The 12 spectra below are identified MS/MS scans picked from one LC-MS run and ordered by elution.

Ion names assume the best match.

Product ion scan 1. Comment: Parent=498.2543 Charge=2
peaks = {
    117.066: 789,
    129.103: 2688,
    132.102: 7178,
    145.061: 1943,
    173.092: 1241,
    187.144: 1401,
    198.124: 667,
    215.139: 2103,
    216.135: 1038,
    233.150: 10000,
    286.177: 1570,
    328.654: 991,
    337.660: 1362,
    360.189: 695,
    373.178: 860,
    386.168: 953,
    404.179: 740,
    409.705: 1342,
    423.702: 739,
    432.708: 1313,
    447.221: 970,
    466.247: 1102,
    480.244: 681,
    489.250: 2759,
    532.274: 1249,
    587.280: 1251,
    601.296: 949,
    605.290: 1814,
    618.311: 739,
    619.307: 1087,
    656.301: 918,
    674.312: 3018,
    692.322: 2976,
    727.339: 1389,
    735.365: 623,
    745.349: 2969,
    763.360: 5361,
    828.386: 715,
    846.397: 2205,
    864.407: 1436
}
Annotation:
a2: 117.066
y1: 132.102
b2: 145.061
int. AT: 173.092
int. SK-H2O: 198.124
y2-H2O: 215.139
int. SK: 216.135
y2: 233.150
y3-H2O: 286.177
b8-H2O++: 337.660
b4: 360.189
b9-H2O++: 373.178
b10-H2O++: 423.702
b10++: 432.708
b5: 447.221
prec-H2O++: 489.250
b7-H2O: 587.280
b7: 605.290
y7-H2O: 618.311
b8-H2O: 674.312
b8: 692.322
a9: 735.365
b9-H2O: 745.349
b9: 763.360
b10-H2O: 846.397
b10: 864.407
ID: SGSKSGTSATL
Assignment confidence: 0.99
Share of listed intensity explained: 78%
Cleavages seen: 7 of 10
From protein: Immunoglobulin lambda variable 1-51 (IGLV1-51, P01701)

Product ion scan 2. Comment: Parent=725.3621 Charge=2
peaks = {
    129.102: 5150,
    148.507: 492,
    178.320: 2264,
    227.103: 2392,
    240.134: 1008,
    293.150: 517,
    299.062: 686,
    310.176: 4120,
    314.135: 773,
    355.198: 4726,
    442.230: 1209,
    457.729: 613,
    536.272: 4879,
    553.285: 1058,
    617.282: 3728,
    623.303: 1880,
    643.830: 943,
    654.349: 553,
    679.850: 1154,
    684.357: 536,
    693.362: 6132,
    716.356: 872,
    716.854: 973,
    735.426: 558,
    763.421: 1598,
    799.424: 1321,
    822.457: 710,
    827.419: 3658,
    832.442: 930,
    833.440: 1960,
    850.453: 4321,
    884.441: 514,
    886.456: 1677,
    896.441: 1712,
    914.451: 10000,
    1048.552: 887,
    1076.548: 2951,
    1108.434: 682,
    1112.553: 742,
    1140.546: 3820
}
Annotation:
int. PE: 227.103
y2-NH3: 293.150
y2: 310.176
int. SPE: 314.135
int. PEK: 355.198
int. SPEK: 442.230
b8++: 457.729
y4: 536.272
b5-CH4SO: 553.285
b5: 617.282
y5: 623.303
prec-CH4SO++: 693.362
prec-H2O++: 716.356
prec-NH3++: 716.854
b7-CH4SO: 763.421
a7: 799.424
b7: 827.419
y7: 833.440
b8-CH4SO: 850.453
a8: 886.456
b8-H2O: 896.441
b8: 914.451
b10-CH4SO: 1076.548
a10: 1112.553
b10: 1140.546
ID: M[+15.9949]QRGQPLSPEKY
Assignment confidence: 0.90
Share of listed intensity explained: 80%
Cleavages seen: 4 of 11
From protein: Immunoglobulin heavy constant mu (IGHM, P01871)

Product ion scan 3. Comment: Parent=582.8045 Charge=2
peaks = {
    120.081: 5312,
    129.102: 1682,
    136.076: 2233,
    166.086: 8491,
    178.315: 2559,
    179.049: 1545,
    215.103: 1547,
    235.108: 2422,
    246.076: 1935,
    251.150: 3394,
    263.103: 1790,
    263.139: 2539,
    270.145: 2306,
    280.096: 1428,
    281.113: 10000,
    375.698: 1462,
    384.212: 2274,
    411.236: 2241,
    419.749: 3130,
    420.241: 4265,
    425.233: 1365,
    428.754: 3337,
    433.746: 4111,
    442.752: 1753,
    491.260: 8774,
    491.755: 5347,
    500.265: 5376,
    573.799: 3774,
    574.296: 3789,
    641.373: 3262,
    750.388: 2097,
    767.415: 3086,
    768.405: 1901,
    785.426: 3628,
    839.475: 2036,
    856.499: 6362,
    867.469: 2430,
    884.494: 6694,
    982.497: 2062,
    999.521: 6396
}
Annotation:
imm. F: 120.081
y1: 166.086
int. VD: 215.103
y2-H2O: 263.103
y2: 281.113
b7-H2O++: 384.212
b8-H2O++: 433.746
b8++: 442.752
b9-H2O++: 491.260
b9-NH3++: 491.755
b9++: 500.265
prec-H2O++: 573.799
prec-NH3++: 574.296
b5: 641.373
b7-H2O: 767.415
b7-NH3: 768.405
b7: 785.426
a8: 856.499
b8-NH3: 867.469
b8: 884.494
b9-NH3: 982.497
b9: 999.521
ID: QKRLDGSVDF
Assignment confidence: 0.90
Share of listed intensity explained: 70%
Cleavages seen: 4 of 9
From protein: Fibrinogen gamma chain (FGG, P02679)

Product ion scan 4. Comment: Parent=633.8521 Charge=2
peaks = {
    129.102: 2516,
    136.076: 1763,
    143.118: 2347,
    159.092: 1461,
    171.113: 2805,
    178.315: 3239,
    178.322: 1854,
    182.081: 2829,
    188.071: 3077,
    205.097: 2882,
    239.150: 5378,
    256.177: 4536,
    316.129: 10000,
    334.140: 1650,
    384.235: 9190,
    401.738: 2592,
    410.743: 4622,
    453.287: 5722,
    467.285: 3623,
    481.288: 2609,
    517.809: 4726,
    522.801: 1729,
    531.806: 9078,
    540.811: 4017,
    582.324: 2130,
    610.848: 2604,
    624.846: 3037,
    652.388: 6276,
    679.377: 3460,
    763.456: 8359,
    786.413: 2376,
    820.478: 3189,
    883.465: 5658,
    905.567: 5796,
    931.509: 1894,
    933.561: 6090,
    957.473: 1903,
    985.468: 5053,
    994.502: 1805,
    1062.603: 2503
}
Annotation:
int. GL-CO: 143.118
imm. W: 159.092
int. GL: 171.113
y1: 205.097
b2-NH3: 239.150
b2: 256.177
y2-H2O: 316.129
y2: 334.140
b3: 384.235
b8-H2O++: 401.738
b8++: 410.743
b9++: 467.285
b4: 481.288
b10-H2O++: 522.801
b10++: 531.806
int. PGKGLE: 582.324
prec-H2O++: 624.846
b7: 763.456
y7: 786.413
b8: 820.478
y8: 883.465
a9: 905.567
b9: 933.561
y9-NH3: 994.502
b10: 1062.603
ID: VRQPPGKGLEW
Assignment confidence: 0.99
Share of listed intensity explained: 67%
Cleavages seen: 7 of 10
From protein: Immunoglobulin heavy variable 4-4 (IGHV4-4, A0A075B6R2)

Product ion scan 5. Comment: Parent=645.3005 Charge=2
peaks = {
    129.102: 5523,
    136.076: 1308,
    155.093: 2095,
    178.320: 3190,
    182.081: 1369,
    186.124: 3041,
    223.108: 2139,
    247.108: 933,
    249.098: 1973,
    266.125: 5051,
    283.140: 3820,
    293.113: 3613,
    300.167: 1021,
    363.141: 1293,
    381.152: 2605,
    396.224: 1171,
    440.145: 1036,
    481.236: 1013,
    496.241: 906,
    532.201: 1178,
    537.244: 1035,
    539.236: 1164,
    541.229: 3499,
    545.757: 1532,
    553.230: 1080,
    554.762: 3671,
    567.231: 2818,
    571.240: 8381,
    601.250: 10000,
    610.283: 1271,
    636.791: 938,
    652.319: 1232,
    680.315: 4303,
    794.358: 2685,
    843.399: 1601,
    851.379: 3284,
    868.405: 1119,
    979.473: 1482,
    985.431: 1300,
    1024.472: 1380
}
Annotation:
imm. Y: 136.076
y1: 182.081
int. GK: 186.124
b2-NH3: 249.098
b2: 266.125
y2-H2O: 293.113
int. NGK: 300.167
b3-H2O: 363.141
b3: 381.152
b8-H2O++: 481.236
y4: 496.241
a4: 539.236
b9-H2O++: 545.757
b9++: 554.762
b4: 567.231
y5: 610.283
prec-NH3++: 636.791
a5: 652.319
b5: 680.315
b6: 794.358
b7: 851.379
b8: 979.473
y8: 1024.472
ID: HQDWLNGKEY
Assignment confidence: 0.99
Share of listed intensity explained: 50%
Cleavages seen: 8 of 9

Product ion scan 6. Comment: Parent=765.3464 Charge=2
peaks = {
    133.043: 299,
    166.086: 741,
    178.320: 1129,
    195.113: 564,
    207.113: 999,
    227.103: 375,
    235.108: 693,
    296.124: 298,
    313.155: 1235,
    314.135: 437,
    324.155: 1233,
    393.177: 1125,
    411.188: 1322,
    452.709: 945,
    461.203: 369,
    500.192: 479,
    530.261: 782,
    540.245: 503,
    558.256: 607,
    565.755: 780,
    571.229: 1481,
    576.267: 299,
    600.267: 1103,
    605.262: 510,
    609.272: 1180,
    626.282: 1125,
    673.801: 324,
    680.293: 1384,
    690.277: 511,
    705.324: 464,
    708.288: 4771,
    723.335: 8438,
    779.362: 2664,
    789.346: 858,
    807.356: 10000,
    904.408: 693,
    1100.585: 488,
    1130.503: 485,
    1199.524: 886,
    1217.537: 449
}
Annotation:
imm. C(cam): 133.043
y1: 166.086
int. PP: 195.113
int. SF-CO: 207.113
int. PE: 227.103
int. SF: 235.108
int. PES-H2O: 296.124
y2: 313.155
int. PES: 314.135
int. PPE: 324.155
int. PPES: 411.188
b8++: 452.709
int. PESF: 461.203
b4: 500.192
int. PPESF: 558.256
b10++: 565.755
b5: 571.229
b11-H2O++: 600.267
b11++: 609.272
y5: 626.282
b12-H2O++: 673.801
a6: 680.293
b6-H2O: 690.277
y6-H2O: 705.324
b6: 708.288
y6: 723.335
a7: 779.362
b7-H2O: 789.346
b7: 807.356
b8: 904.408
b10: 1130.503
b11-H2O: 1199.524
b11: 1217.537
ID: TTC[+57.0215]HAHVPPESFF
Assignment confidence: 0.99
Share of listed intensity explained: 91%
Cleavages seen: 8 of 12
From protein: IgGFc-binding protein (FCGBP, Q9Y6R7)

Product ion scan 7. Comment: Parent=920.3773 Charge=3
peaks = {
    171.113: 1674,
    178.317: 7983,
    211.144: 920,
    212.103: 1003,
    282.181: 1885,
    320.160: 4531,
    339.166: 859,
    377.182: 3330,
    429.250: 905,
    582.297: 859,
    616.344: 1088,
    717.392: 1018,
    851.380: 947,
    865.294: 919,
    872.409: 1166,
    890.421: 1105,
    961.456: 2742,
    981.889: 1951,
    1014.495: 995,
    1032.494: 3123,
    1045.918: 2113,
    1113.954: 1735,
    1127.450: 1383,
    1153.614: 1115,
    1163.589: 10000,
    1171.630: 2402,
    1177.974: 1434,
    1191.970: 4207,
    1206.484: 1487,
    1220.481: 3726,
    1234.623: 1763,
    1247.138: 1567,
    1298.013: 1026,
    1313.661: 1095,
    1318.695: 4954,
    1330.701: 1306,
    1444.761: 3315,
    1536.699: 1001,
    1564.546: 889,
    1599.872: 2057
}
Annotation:
int. GPG: 212.103
y3: 320.160
y4: 377.182
b7: 865.294
b16++: 981.889
b17++: 1045.918
b18++: 1127.450
b19++: 1191.970
b20++: 1220.481
y13: 1536.699
b13: 1564.546
ID: DEC[+57.0215]RGSC[+57.0215]PTC[+57.0215]PEDRLEQYEGPGF
Assignment confidence: 0.90
Share of listed intensity explained: 29%
Cleavages seen: 8 of 22
From protein: IgGFc-binding protein (FCGBP, Q9Y6R7)

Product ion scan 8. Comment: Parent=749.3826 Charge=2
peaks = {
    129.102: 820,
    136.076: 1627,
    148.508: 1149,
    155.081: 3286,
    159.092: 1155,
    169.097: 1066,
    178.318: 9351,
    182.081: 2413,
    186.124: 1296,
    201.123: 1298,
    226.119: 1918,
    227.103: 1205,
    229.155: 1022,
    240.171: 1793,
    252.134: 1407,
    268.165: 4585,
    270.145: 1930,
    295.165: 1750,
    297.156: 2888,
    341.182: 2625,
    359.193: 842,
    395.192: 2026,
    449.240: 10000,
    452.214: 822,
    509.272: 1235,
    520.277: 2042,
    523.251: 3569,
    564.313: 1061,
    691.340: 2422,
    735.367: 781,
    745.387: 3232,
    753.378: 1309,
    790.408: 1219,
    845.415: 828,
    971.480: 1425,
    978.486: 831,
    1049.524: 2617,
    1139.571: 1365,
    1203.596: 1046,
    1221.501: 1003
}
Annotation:
imm. Y: 136.076
int. PG: 155.081
int. AP: 169.097
y1: 182.081
b2: 201.123
int. PQ: 226.119
int. PE: 227.103
int. PGL: 268.165
b3-H2O: 270.145
y2: 295.165
int. PQA: 297.156
b4-H2O: 341.182
b4: 359.193
int. PAPE: 395.192
y4: 449.240
int. PEPQ: 452.214
b6-H2O: 509.272
y5: 520.277
int. PEPQA: 523.251
int. PQAPGL: 564.313
b8-H2O: 735.367
y7: 745.387
b8: 753.378
y9: 971.480
b10: 978.486
b11: 1049.524
y11: 1139.571
b13: 1203.596
ID: VTSAPAPEPQAPGLY
Assignment confidence: 0.99
Share of listed intensity explained: 72%
Cleavages seen: 8 of 14

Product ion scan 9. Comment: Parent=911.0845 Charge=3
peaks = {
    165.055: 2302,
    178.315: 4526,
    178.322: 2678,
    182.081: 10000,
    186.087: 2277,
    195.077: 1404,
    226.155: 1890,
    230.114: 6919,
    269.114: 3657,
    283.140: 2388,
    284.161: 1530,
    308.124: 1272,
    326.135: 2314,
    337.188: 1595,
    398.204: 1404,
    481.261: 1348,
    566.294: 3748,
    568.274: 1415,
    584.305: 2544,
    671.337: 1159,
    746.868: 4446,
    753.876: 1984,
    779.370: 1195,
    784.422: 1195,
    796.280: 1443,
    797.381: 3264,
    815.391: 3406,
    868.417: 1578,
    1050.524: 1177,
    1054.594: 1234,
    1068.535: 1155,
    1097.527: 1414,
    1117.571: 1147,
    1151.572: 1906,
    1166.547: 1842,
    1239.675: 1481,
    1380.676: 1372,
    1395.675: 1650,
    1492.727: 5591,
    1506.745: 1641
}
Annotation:
y1: 182.081
int. GQ: 186.087
b2: 230.114
y2: 269.114
int. PGQ: 283.140
y3-H2O: 308.124
y3: 326.135
b4: 398.204
b6-H2O: 566.294
b6: 584.305
b7: 671.337
b9-H2O: 797.381
b9: 815.391
b12: 1097.527
b13-H2O: 1166.547
b15-H2O: 1380.676
ID: TQPASVSGSPGQSITISC[+57.0215]TGTSSDVGSY
Assignment confidence: 0.90
Share of listed intensity explained: 51%
Cleavages seen: 9 of 27
From protein: Immunoglobulin lambda variable 2-23 (IGLV2-23, P01705)

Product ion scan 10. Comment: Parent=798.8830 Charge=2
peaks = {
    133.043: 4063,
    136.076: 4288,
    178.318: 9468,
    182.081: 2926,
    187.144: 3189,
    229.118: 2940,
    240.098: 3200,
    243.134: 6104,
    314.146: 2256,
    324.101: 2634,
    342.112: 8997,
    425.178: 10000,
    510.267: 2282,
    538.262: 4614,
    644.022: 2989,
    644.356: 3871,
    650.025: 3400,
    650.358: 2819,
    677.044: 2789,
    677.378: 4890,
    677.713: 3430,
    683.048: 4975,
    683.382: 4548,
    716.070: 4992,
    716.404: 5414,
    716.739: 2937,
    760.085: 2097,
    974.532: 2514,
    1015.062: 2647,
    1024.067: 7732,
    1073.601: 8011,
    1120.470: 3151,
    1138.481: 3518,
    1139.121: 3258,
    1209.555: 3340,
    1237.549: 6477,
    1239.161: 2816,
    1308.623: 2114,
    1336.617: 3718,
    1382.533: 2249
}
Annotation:
imm. C(cam): 133.043
y2-H2O: 243.134
b9-H2O: 1120.470
b9: 1138.481
a10: 1209.555
b10: 1237.549
a11: 1308.623
b11: 1336.617
ID: FRDEELSC[+57.0215]TVVEL
Assignment confidence: 0.90
Share of listed intensity explained: 19%
Cleavages seen: 3 of 12
From protein: Alpha-1-antichymotrypsin (SERPINA3, P01011)

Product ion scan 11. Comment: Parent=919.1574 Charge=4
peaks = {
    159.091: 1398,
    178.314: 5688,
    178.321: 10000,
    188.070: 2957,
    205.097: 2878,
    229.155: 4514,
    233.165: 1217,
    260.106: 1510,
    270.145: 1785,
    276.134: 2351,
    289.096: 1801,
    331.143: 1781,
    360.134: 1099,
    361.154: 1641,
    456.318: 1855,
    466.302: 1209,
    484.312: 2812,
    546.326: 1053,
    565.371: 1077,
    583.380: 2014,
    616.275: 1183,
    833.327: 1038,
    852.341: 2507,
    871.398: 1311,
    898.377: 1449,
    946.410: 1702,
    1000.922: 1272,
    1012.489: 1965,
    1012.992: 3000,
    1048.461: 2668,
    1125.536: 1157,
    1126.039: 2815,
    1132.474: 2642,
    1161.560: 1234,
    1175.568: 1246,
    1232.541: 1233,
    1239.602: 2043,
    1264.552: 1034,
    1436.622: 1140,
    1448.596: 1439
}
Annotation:
imm. W: 159.091
y1: 205.097
b2: 260.106
int. TPA: 270.145
y2: 276.134
int. C[+57.0215]GL: 331.143
int. C[+57.0215]QA: 360.134
b3: 361.154
b6: 616.275
b8: 833.327
b9: 946.410
b11: 1132.474
b14: 1448.596
ID: VC[+57.0215]TPASC[+57.0215]GLGEVC[+57.0215]GLLPSGQHGC[+57.0215]QPVSTAEC[+57.0215]QAW
Assignment confidence: 0.90
Share of listed intensity explained: 26%
Cleavages seen: 9 of 33
From protein: IgGFc-binding protein (FCGBP, Q9Y6R7)

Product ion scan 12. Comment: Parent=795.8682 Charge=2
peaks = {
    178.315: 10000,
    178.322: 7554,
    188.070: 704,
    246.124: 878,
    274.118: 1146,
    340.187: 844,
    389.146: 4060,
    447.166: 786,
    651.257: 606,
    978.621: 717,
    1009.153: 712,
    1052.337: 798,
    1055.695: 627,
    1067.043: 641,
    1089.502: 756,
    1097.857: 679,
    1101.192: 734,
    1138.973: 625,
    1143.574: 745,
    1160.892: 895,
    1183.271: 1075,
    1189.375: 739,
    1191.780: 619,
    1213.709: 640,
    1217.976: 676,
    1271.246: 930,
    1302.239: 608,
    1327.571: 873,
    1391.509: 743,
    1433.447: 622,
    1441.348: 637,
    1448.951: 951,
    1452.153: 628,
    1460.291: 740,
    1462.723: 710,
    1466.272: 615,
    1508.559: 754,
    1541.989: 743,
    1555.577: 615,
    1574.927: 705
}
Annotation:
a2: 246.124
b2: 274.118
b3: 389.146
y5: 651.257
y9: 1089.502
ID: SWDIPELVNM[+15.9949]GQW
Assignment confidence: 0.90
Share of listed intensity explained: 15%
Cleavages seen: 4 of 12
From protein: Complement C3 (C3, P01024)

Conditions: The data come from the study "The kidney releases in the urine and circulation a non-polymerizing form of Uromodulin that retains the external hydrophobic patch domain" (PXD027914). Sampled organism(s): Homo sapiens. Sample conditions: method: Orbitrap Fusion Lumos, chymotrypsin digest, EThcD. Cleaved with chymotrypsin. Note that fragmentation was by HCD.